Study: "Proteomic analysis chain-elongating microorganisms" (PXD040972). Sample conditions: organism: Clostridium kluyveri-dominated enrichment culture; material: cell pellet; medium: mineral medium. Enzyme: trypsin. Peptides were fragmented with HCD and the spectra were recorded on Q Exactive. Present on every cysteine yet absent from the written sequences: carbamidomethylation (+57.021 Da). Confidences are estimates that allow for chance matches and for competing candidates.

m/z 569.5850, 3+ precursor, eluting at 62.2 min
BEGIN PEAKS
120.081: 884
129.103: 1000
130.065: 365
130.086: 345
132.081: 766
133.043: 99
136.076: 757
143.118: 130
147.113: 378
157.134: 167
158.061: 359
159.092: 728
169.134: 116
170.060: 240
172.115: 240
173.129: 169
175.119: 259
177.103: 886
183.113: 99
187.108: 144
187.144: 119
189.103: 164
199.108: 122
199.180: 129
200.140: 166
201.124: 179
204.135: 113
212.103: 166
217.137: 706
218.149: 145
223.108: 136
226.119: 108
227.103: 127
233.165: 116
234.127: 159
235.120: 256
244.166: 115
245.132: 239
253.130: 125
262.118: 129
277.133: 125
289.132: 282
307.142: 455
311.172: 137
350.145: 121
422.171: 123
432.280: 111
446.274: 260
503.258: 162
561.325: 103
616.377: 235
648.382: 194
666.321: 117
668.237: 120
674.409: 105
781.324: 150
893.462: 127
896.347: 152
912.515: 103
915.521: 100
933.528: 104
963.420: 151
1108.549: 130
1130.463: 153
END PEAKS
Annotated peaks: y1 (147.113); y2 (307.142); y3 (422.171); y5 (668.237); y6 (781.324); y7 (896.347); y9 (1130.463); y1-H2O (129.103); y1-NH3 (130.086); y2-H2O (289.132); internal-PHN[+0.9840] (350.145); immonium F (120.081); immonium C(cam) (133.043); immonium W (159.092)
Call: WFDKPHN[+0.9840]LMDDCK (high, 90%)
Monoisotopic mass: 1705.7229 Da; Error: +6.0 ppm; Matched intensity: 32%; Cleavages seen: 7 of 12; Neutral mass: 1705.733 Da